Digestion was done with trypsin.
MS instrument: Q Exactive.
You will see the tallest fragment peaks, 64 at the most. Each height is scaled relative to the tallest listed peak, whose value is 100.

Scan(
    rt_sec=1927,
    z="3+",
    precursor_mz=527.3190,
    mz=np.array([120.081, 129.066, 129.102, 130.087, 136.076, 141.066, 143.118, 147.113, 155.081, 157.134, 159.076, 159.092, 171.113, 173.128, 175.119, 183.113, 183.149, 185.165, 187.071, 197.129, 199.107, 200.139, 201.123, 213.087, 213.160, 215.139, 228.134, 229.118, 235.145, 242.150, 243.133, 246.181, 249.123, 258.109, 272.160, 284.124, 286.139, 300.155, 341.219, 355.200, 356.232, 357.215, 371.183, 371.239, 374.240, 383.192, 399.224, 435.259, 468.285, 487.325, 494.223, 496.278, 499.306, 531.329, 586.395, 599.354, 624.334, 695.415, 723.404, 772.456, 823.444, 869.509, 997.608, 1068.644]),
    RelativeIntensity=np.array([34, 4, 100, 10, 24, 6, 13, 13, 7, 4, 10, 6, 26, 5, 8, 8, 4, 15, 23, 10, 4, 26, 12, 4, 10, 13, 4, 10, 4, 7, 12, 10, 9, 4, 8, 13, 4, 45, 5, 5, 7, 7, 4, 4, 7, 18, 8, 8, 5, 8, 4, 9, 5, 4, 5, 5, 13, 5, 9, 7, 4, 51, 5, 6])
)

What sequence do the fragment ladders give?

The precursor, m/z 527.3190 with charge state 3+, has neutral mass 1578.935 Da.

We read the y series from the C-terminus, starting from water plus a proton (19.018):
y1 147.113: +128.095 = K
y2 246.181: +99.068 = V
y3 374.240: +128.059 = Q
y4 487.325: +113.085 = L/I
y5 586.395: +99.070 = V
y(n) 772.456: +186.061 = possibly W, or A + D, or E + G (order not shown)
y(n) 869.509: +97.053 = P
y(n) 997.608: +128.099 = K
y(n) 1068.644: +71.036 = A
The last y ion falls 511.30 short of MH+, which corresponds to an unread stretch

In the b series, reading runs from the N-terminus and begins at a proton (1.007):
b2 171.113: +170.106 = possibly A + V, or G + L/I (order not shown)
b3 300.155: +129.042 = E

b 300.155 plus y 1068.644 differs from the neutral mass plus two protons by 212.15 = possibly L/I + V (order not shown)

These steps get as far as [170.106]E[212.15]AKP[186.061]VLQVK, leaving the gaps open. Any L could be I.

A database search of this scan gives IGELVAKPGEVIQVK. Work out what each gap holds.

170.106: IG, 170.106 by calculation
212.15: LV, 212.152 by calculation
186.061: GE, 186.064 by calculation
Whole peptide: calculated 1578.934 Da, measured 1578.935.

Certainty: near certain
Fragment annotation:
147.11  y1+
246.18  y2+
374.24  y3+
487.33  y4+
586.40  y5+
772.46  y7+
869.51  y8+
435.26  y8++
997.61  y9+
499.31  y9++
1068.64  y10+
171.11  b2+
300.16  b3+
129.10  y1-H2O+
130.09  y1-NH3+
356.23  y3-H2O+
357.22  y3-NH3+
143.12  a2+
272.16  a3+
284.12  PGE internal
286.14  GEV internal
341.22  VIQ internal
383.19  PGEV internal
399.22  GELV internal
496.28  PGEVI internal
624.33  PGEVIQ internal